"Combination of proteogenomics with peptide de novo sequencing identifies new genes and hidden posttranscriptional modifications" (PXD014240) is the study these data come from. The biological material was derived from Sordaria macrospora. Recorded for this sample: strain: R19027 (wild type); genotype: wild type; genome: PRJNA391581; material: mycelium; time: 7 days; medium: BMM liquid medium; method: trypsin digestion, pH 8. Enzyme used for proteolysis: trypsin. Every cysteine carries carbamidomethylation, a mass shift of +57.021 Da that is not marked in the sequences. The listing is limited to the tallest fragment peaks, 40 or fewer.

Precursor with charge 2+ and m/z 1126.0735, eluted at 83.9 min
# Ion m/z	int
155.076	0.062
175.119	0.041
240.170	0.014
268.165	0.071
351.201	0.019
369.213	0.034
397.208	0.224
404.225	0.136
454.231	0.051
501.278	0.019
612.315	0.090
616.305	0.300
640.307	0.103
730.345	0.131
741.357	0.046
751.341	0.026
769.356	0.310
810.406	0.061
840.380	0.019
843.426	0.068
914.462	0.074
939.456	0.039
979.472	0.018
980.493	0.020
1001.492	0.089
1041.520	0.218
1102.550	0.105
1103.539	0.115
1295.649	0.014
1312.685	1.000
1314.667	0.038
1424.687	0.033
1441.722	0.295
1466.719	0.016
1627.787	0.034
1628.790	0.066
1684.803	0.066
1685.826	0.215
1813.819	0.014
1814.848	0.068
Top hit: AVPGLEGWEPITSALNPDTQR (prob. 98%)
Calculated monoisotopic mass: 2250.1281 Da
Error: +1.9 ppm
Bonds covered: 13 of 20
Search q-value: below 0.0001
From protein: Uncharacterized protein (SMACR_00387, A0A8S8ZRB3)
Residues whose order the peaks leave open: A1-P3, G4-E6, P10-I11, P17-D18, T19-Q20
Ions assigned:
y1: 175.119
a3: 240.170
b3: 268.165
internal-PGLE: 397.208
y3: 404.225
internal-PGLEG: 454.231
y5: 616.305
internal-PGLEGW: 640.307
y6: 730.345
b8: 810.406
y7: 843.426
y8: 914.462
b9: 939.456
y9: 1001.492
y10: 1102.550
y12-NH3: 1295.649
y12: 1312.685
y13-NH3: 1424.687
y13: 1441.722
y14: 1627.787
y14 isotope: 1628.790
y15: 1684.803